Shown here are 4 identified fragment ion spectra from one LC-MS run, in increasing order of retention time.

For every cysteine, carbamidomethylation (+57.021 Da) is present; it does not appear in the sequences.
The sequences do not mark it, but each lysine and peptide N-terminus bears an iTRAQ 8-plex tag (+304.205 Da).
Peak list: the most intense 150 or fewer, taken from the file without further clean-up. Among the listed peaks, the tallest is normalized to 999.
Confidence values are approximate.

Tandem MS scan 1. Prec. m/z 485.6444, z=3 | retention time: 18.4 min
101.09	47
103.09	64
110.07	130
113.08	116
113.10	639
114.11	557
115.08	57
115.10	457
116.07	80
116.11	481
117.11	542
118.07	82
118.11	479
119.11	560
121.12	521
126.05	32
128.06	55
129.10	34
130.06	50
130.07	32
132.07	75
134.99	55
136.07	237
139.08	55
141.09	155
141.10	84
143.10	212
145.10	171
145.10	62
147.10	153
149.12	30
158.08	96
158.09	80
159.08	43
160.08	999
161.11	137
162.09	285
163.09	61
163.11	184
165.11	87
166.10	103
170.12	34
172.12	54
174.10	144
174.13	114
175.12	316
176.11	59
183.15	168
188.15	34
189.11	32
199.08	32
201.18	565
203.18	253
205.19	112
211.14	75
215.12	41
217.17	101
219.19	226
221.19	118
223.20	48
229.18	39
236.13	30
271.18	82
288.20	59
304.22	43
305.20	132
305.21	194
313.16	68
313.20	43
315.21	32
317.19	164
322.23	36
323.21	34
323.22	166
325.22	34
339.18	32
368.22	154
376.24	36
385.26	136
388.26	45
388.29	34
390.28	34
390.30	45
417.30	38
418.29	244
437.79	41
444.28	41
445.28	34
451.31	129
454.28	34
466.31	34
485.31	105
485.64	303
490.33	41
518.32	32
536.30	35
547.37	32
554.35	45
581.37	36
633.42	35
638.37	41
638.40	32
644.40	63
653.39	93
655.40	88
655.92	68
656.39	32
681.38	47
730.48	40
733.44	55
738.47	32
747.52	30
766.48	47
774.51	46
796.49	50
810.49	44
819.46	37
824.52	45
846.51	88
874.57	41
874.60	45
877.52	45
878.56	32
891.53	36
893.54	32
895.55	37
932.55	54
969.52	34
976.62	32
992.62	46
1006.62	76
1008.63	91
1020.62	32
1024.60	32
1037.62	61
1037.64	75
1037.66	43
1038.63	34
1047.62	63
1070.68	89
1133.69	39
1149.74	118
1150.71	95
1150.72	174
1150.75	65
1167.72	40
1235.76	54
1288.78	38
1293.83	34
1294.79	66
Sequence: LYGKPIR
Confidence: 0.95
Next best: none close
Mods: only the fixed ones
Bond coverage: 6 of 6
Fragment annotation: 113.10 reporter, 119.11 reporter, 114.11 reporter, 117.11 reporter, 121.12 reporter, 116.11 reporter, 118.11 reporter, 115.10 reporter, 175.12 y1, 485.64 prec³⁺, 418.29 b1, 136.07 immonium Y, 368.22 y3-NH3, 385.26 y3, 1149.74 b5-H2O, 1150.71 b5-NH3, 1070.68 b4, 271.18 y2-NH3, 158.09 y1-NH3, 1037.64 y6, 1150.75 b5-H2O+i, 288.20 y2, 390.30 a1, 638.37 b3, 437.79 y5²⁺, 874.57 y5, 1167.72 b5, 581.37 b2, 1020.62 y6-NH3

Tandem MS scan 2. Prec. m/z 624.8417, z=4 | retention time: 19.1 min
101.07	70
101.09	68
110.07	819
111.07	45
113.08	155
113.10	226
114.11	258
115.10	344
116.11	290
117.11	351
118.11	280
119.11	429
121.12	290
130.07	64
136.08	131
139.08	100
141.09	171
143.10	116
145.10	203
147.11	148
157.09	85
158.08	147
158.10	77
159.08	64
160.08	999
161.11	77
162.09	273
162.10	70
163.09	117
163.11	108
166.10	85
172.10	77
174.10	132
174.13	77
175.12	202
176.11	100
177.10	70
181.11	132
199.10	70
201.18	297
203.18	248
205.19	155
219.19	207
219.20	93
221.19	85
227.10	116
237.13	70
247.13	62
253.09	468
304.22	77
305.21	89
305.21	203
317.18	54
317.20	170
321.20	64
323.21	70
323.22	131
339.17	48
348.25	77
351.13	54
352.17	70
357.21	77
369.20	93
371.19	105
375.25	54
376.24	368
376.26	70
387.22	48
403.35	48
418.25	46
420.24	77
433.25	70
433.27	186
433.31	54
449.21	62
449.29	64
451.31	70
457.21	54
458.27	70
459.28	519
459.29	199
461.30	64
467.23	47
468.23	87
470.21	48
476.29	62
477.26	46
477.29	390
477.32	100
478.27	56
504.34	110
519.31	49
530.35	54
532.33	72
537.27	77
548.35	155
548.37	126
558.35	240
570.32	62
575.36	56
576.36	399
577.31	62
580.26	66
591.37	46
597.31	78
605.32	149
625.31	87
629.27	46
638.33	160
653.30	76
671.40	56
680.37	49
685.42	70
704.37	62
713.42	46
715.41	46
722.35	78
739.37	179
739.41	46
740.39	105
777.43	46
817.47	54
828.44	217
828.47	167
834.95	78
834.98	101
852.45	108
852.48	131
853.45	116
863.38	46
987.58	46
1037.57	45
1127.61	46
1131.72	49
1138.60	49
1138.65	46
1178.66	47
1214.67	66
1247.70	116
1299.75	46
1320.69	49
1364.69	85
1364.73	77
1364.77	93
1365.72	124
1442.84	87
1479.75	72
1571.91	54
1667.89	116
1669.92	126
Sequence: ATVHDPETGKLTTAQYR
Confidence: 0.99
Next best: none close
Mods: only the fixed ones
Bond coverage: 12 of 16
Fragment annotation: 110.07 immonium H, 119.11 reporter, 576.36 b3, 477.29 b2, 376.24 b1, 117.11 reporter, 115.10 reporter, 116.11 reporter, 121.12 reporter, 118.11 reporter, 114.11 reporter, 558.35 b3-H2O, 113.10 reporter, 828.44 b5, 305.21 whole tag, 175.12 y1, 459.29 b2-H2O, 739.37 y6, 638.33 y5, 136.08 immonium Y, 548.37 a3, 853.45 y7+i, 852.45 y7, 834.98 y12²⁺, 1442.84 y10, 722.35 y6-NH3, 348.25 a1, 357.21 b4²⁺, 537.27 y4, 685.42 a4, 449.21 y3-NH3, 671.40 y9²⁺, 817.47 internal-PETGK, 591.37 internal-TGK, 713.42 b4, 777.43 y11-H2O²⁺, 111.07 immonium H+i

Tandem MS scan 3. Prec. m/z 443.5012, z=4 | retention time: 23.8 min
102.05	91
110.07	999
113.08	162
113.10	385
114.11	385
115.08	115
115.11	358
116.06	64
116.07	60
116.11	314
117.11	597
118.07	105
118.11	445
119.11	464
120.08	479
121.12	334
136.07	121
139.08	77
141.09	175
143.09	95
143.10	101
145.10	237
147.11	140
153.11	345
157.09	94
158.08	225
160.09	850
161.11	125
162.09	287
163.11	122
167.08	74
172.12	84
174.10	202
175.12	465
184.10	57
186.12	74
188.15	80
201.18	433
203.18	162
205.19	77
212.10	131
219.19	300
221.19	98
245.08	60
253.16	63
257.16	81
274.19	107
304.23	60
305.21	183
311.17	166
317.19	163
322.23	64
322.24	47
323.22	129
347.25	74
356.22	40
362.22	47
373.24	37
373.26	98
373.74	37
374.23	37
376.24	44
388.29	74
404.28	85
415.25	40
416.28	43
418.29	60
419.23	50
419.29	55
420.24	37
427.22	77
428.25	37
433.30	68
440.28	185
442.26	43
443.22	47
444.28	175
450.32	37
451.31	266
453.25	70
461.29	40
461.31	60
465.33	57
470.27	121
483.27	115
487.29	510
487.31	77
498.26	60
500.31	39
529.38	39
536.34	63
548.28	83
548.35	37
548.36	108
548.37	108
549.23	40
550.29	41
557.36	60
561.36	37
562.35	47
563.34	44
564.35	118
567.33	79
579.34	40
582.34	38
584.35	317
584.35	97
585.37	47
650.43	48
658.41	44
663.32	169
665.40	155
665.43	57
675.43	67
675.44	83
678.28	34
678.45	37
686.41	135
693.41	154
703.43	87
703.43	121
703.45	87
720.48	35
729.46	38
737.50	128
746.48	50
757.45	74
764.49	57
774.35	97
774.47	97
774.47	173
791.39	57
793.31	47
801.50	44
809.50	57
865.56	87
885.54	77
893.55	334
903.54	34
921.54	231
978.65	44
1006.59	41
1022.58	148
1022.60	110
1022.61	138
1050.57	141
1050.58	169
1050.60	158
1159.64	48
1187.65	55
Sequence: RLEAFEHPNVVR
Confidence: 0.99
Next best: none close
Mods: only the fixed ones
Bond coverage: 10 of 11
Fragment annotation: 110.07 immonium H, 117.11 reporter, 487.29 y4, 175.12 y1, 119.11 reporter, 118.11 reporter, 113.10 reporter, 114.11 reporter, 115.11 reporter, 121.12 reporter, 893.55 a5, 116.11 reporter, 921.54 b5, 774.47 b4, 311.17 internal-PNV, 1050.60 b6, 686.41 b3-NH3, 470.27 y4-NH3, 703.43 b3, 274.19 y2, 373.26 y3, 584.35 y5, 102.05 immonium E, 675.44 a3, 257.16 y2-NH3, 567.33 y5-NH3, 757.45 b4-NH3, 461.31 b1, 557.36 b2-NH3, 1187.65 b7, 1159.64 a7, 356.22 y3-NH3, 903.54 b5-H2O

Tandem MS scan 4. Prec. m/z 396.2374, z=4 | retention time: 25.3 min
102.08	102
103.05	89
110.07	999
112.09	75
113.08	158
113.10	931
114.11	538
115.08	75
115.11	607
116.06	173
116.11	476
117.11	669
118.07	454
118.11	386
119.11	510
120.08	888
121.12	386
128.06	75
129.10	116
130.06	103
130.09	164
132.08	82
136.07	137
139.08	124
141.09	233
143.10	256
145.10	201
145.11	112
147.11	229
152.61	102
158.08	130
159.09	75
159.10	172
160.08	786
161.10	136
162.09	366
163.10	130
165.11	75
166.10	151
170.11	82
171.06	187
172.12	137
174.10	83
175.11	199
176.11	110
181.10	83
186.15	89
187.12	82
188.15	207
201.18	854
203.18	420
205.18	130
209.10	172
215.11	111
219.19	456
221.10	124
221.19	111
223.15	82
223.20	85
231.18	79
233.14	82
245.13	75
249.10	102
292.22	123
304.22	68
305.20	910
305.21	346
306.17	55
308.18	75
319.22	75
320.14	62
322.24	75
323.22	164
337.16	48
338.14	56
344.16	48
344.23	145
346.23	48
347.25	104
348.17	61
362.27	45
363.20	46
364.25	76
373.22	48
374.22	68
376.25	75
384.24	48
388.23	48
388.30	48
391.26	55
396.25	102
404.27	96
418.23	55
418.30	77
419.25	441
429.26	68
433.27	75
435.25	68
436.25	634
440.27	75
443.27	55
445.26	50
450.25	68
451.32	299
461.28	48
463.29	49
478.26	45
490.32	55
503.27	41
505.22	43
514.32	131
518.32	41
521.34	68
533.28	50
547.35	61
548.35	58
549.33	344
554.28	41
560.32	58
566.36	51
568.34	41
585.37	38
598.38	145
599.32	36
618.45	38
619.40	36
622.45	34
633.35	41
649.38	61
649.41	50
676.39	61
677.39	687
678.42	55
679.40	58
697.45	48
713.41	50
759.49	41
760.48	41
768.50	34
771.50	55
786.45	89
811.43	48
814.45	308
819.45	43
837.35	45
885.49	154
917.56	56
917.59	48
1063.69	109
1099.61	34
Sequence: MIQHAVFK
Confidence: 0.99
Next best: none close
Mods: only the fixed ones
Bond coverage: 7 of 7
Fragment annotation: 110.07 immonium H, 113.10 reporter, 677.39 b3, 117.11 reporter, 436.25 b1, 115.11 reporter, 114.11 reporter, 119.11 reporter, 116.11 reporter, 118.11 reporter, 121.12 reporter, 305.21 whole tag, 549.33 b2, 814.45 b4, 451.32 y1, 885.49 b5, 598.38 y2, 786.45 a4, 521.34 a2, 697.45 y3, 337.16 internal-QHA

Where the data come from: This sample is of Mus musculus origin. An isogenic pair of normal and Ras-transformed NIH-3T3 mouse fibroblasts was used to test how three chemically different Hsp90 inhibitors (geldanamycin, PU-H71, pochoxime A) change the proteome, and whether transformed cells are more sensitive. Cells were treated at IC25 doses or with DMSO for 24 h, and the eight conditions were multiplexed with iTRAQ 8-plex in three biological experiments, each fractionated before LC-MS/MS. Sample conditions: material: cultured fibroblast cells; time: 24 h treatment; medium: DMEM with 10% fetal bovine serum; mixed in run: normal NIH-3T3 and Ras-transformed NIH-3T3 cells treated with vehicle (DMSO), geldanamycin, PU-H71 or pochoxime A. The proteins were cleaved with trypsin. Mass spectrometer used: TripleTOF 5600.